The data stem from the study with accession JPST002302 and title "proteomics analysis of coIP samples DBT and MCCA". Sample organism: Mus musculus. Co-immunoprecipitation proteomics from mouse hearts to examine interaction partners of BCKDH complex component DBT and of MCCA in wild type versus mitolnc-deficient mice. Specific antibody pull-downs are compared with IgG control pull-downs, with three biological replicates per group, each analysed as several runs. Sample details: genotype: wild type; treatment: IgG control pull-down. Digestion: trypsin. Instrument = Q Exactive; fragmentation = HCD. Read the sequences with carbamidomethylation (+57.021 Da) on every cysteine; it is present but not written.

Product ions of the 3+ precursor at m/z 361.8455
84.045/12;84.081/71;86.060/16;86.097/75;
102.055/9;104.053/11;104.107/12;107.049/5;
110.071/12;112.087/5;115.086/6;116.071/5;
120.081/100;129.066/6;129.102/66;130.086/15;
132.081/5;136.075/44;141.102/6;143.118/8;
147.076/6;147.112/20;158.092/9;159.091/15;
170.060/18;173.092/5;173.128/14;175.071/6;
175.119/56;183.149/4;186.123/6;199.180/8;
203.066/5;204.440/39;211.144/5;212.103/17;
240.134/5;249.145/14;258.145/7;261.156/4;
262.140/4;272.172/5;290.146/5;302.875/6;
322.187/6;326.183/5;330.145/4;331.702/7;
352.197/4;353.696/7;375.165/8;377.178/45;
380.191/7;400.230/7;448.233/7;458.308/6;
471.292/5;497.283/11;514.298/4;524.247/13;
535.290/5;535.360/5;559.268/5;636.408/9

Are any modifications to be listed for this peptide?
No, none.

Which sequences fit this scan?
GKPNYFSDR (prob. 0.98)

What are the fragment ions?
84.081 (immonium K-NH3), 112.087 (immonium R-NH3), 120.081 (immonium F), 136.075 (immonium Y), 158.092 (y1-NH3+), 175.119 (y1+), 186.123 (b2+), 290.146 (y2+), 375.165 (internal PNY), 377.178 (y3+), 380.191 (b4-NH3+), 524.247 (y4+)

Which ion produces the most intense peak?
For m/z 120.081, the assignment is immonium F: the immonium ion of phenylalanine.

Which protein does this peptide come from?
ATP-dependent RNA helicase DDX3Y (Ddx3y, Q62095), residues 80 to 88.